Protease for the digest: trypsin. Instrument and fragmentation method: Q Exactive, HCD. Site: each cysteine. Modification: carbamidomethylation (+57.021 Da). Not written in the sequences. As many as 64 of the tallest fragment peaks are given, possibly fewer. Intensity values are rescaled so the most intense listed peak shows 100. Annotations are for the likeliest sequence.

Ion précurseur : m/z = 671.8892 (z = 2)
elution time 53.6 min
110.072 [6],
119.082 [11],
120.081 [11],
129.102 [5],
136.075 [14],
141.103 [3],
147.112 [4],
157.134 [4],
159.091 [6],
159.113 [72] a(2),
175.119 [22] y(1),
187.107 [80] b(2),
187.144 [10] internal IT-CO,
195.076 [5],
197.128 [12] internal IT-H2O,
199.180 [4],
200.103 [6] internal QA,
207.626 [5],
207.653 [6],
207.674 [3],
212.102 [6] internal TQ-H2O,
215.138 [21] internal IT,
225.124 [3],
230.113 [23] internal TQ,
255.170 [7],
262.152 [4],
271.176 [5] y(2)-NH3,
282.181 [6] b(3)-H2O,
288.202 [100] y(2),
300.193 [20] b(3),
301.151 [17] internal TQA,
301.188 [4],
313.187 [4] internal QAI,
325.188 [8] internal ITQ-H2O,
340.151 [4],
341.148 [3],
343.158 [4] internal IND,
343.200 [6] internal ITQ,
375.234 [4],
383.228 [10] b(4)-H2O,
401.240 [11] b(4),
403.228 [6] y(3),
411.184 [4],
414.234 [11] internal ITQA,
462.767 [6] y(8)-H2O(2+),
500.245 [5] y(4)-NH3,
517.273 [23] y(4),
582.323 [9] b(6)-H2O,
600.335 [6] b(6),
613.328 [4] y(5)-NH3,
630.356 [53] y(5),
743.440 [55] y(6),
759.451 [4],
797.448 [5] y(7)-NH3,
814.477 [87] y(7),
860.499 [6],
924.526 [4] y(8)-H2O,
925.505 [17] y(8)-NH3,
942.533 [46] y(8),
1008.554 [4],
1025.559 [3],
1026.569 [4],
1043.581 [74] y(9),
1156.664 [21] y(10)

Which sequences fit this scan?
{"SVITQAIINDLR": 0.99}

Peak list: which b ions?
b2, b3, b4 and b6.

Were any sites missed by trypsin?
No, none.

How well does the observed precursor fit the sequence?
Theoretical m/z = 671.8881, thus error = +1.7 ppm.

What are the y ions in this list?
y1, y2, y3, y4, y5, y6, y7, y8, y9 and y10.